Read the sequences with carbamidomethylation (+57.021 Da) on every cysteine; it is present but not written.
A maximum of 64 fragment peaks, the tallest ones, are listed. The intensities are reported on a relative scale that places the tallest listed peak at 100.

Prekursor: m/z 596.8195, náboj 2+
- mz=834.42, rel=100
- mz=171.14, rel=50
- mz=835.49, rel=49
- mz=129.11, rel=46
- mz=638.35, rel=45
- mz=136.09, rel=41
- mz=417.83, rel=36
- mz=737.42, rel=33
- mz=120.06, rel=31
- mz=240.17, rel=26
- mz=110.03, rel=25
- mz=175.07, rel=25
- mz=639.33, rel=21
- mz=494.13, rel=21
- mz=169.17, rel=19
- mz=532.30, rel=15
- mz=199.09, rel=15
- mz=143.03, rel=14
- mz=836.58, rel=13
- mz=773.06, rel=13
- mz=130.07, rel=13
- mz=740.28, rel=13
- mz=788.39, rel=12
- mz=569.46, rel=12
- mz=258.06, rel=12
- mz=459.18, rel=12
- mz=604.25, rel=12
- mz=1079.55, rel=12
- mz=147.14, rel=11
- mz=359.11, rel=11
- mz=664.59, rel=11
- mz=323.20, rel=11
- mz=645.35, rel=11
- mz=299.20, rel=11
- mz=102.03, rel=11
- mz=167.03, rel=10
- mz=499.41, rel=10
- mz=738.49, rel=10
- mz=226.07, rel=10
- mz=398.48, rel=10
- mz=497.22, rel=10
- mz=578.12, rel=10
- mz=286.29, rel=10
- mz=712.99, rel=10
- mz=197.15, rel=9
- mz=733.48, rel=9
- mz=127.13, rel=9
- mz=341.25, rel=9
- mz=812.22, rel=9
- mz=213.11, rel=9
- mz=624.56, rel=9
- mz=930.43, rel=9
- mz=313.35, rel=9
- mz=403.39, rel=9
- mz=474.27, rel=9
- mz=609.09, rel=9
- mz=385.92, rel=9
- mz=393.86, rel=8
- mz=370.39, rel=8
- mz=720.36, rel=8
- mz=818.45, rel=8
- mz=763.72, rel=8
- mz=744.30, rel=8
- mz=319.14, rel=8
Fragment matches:
ion	m/z
imm Y	136.09
y1+	175.07
b2-H2O+	226.07
y3-H2O+ or b3-H2O+	341.25
b3+ or y3+	359.11
y7++ or b7++	417.83
y6-NH3+	720.36
y6+	737.42
y6+ isotope	738.49
y7+	834.42
y7+ isotope	835.49
Leading candidate: DKDPKYSALR (good)
Modifications: none
Monoisotopic mass: 1191.6248 Da
Precursor error: -0.3 ppm
Share of listed intensity explained: 31%
Bond coverage: 3 of 9
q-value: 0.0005
Source protein: Transmembrane protein 205 (Tmem205, Q91XE8)
Protein positions: 145-154
Measured neutral mass: 1191.624 Da
Order taken from the database: D1-D3, K5-L9

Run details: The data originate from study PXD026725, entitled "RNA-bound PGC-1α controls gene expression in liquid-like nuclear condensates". The sample was taken from Mus musculus. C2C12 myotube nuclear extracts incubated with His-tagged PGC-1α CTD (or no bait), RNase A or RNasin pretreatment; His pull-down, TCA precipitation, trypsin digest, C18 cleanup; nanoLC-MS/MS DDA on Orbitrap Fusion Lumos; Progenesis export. Digestion of the proteins employed trypsin. Fragment masses are of low resolution, good to about 0.5 m/z.